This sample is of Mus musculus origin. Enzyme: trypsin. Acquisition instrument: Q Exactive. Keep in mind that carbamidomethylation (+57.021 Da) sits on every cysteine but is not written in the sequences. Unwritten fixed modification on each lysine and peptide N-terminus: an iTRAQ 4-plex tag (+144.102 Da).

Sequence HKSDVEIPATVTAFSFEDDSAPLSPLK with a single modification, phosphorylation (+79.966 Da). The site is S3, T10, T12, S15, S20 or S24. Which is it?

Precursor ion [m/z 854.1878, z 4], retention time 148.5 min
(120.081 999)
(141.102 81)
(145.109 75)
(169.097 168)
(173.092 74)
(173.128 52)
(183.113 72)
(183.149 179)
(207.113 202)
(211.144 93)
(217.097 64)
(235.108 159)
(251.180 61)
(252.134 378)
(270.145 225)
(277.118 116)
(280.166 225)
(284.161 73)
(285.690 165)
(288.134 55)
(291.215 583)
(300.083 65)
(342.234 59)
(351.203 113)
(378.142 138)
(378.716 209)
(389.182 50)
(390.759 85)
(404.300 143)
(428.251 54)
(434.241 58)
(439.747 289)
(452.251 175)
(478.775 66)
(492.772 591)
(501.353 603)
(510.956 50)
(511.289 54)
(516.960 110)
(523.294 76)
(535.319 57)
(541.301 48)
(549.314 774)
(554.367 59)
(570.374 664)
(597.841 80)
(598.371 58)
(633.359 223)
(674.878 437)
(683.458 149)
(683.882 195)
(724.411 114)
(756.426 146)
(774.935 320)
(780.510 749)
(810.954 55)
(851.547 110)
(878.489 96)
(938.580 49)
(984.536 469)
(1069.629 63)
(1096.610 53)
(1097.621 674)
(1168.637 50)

The modification is assigned to S24: HKSDVEIPATVTAFSFEDDSAPLS(ph)PLK. With the modification on S24 there is a fit to y6^2+ at 439.747 and y6 at 878.489; with it on S20 there is not. On the basis of y6^2+ at 439.747 and y6 at 878.489, the site that fits is S24, not S15. Localization to S24 is in line with y6^2+ at 439.747 and y6 at 878.489; localization to T12 is not.

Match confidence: 99%
Assigned peaks: 291.215 -> y1 | 404.300 -> y2 | 501.353 -> y3 | 251.180 -> y3^2+ | 878.489 -> y6 | 439.747 -> y6^2+ | 554.367 -> b2 | 756.426 -> b4 | 378.716 -> b4^2+ | 428.251 -> b5^2+ | 984.536 -> b6 | 492.772 -> b6^2+ | 1097.621 -> b7 | 549.314 -> b7^2+ | 597.841 -> b8^2+ | 633.359 -> b9^2+ | 683.882 -> b10^2+ | 570.374 -> y4-H3PO4 | 285.690 -> y4-H3PO4^2+ | 683.458 -> y5-H3PO4 | 342.234 -> y5-H3PO4^2+ | 780.510 -> y6-H3PO4 | 390.759 -> y6-H3PO4^2+ | 851.547 -> y7-H3PO4 | 938.580 -> y8-H3PO4 | 1168.637 -> y10-H3PO4 | 674.878 -> b10-H2O^2+ | 724.411 -> b11-H2O^2+ | 774.935 -> b12-H2O^2+ | 810.954 -> b13-NH3^2+ | 1069.629 -> a7 | 141.102 -> PA-CO internal | 169.097 -> PA internal | 173.092 -> AT internal | 183.149 -> IP-CO internal | 207.113 -> FS-CO internal | 211.144 -> IP internal | 217.097 -> FS-H2O internal | 235.108 -> FS internal | 252.134 -> PAT-H2O internal | 270.145 -> PAT internal | 277.118 -> FE internal | 378.142 -> PLS(ph) internal | 541.301 -> PATVTA internal | 120.081 -> immonium F | 145.109 -> whole tag